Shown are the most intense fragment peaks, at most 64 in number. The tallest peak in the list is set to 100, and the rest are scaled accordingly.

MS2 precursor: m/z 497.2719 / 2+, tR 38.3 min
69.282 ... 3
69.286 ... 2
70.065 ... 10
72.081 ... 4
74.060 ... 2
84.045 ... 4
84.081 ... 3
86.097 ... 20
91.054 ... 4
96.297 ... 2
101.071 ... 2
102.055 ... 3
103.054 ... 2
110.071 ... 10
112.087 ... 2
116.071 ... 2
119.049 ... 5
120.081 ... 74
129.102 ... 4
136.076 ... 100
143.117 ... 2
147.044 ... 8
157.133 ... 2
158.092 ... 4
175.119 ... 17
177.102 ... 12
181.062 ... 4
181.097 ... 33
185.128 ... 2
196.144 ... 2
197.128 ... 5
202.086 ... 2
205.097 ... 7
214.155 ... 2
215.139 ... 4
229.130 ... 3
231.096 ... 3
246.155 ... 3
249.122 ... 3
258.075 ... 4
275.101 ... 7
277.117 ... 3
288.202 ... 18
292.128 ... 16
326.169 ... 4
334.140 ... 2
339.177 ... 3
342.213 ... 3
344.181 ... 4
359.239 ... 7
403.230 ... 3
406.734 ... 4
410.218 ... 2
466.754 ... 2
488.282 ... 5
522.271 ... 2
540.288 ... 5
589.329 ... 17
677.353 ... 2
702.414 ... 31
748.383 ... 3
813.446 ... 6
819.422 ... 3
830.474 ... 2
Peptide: YQLTELAR
ID confidence: 0.99
Other contenders: none found
PTMs: none | Theoretical neutral mass: 992.5291 Da | Mass error: +0.2 ppm | Bond coverage: 7 of 7 | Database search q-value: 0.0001 | Protein match: Phosphate acetyltransferase (pta, P0A9M8) | Protein positions: 394-401 | Species: Escherichia coli | Order not fixed by the main ion series: none
Labelled peaks: 175.119 (y1), 246.155 (y2), 359.239 (y3), 488.282 (y4), 589.329 (y5), 702.414 (y6), 830.474 (y7), 292.128 (b2), 748.383 (b6), 819.422 (b7), 158.092 (y1-17), 229.130 (y2-17), 342.213 (y3-17), 813.446 (y7-17), 406.734 (y7-18^2+), 275.101 (b2-17), 157.133 (int LA-28), 185.128 (int LA), 197.128 (int LT-18), 215.139 (int LT), 231.096 (int TE), 326.169 (int LTE-18), 344.181 (int LTE), 74.060 (T immonium), 84.045 (E-18 immonium), 86.097 (L/I immonium), 101.071 (Q immonium), 102.055 (E immonium), 112.087 (R-17 immonium), 136.076 (Y immonium)

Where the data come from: Sample organism: Escherichia coli. Protein digestion was performed with trypsin. Mass spectrometer: Q Exactive. Fragmentation method: HCD.